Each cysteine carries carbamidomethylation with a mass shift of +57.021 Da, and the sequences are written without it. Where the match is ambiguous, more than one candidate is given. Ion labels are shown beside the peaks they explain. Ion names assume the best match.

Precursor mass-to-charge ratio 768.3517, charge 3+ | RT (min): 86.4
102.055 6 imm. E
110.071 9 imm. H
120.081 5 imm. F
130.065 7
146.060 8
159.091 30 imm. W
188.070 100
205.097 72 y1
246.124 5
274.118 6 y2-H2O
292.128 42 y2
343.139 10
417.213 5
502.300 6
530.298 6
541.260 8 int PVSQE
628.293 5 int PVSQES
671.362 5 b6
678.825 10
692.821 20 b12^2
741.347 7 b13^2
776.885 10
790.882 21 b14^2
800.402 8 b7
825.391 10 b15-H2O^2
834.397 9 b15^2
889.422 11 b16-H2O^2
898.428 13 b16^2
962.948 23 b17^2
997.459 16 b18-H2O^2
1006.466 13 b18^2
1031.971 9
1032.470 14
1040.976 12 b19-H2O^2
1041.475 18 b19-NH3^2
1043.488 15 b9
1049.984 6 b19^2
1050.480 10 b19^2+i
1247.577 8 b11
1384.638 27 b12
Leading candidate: ALRGSWEQDFGHPVSQESSW
Match probability: 0.99
Modified residues: none | Elemental formula: C102H143N29O33 | Cleavages seen: 12 of 19 | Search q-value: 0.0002 | Protein match: SURP and G-patch domain-containing protein 2 (SUGP2, Q8IX01) | Residues: 139-158 | Species: Homo sapiens | Neutral mass: 2302.033 Da

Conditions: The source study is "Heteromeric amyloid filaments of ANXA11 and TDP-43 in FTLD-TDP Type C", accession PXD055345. Sample species: Homo sapiens. Experimental condition: material: prefrontal cortex, sarkosyl-insoluble filament extract; clinical group: FTLD-TDP type C; extract: sarkosyl-insoluble, chymotrypsin digest; fraction: 4. The digestion used chymotrypsin. Mass spectrometer: Q Exactive Plus. Fragmentation method: HCD.